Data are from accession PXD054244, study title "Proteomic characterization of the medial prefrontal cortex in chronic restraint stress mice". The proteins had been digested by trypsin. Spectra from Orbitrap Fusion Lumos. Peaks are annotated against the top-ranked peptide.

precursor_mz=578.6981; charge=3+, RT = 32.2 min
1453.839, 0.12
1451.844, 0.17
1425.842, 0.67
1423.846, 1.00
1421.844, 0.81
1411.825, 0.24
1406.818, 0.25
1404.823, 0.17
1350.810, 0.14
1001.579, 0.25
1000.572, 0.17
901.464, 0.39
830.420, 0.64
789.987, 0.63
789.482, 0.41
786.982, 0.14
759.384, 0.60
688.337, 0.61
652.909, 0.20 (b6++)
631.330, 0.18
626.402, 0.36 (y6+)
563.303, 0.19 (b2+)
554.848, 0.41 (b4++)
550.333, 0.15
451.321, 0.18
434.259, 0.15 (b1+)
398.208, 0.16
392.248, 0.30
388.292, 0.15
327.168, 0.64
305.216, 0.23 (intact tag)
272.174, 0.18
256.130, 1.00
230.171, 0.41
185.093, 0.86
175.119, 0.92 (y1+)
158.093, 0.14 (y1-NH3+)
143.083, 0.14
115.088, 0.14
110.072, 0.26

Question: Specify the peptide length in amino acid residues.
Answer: 10 residues in total.

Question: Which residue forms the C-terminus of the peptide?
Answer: R, that is, arginine.

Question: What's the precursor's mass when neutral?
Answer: In daltons, 1733.072, from (m/z − 1.00728) × 3.

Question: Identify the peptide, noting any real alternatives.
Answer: [TMTpro]-EELK[TMTpro]PVALAR 99%

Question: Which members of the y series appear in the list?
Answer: y1 and y6.

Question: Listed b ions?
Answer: b1, b2, b4 and b6.

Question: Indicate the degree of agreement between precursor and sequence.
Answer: theoretical_mz=578.6972; error=+1.6 ppm.

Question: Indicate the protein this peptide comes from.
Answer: Lipoamide acyltransferase component of branched-chain alpha-keto acid dehydrogenase complex, mitochondrial (Dbt, P53395), residues 292 to 301.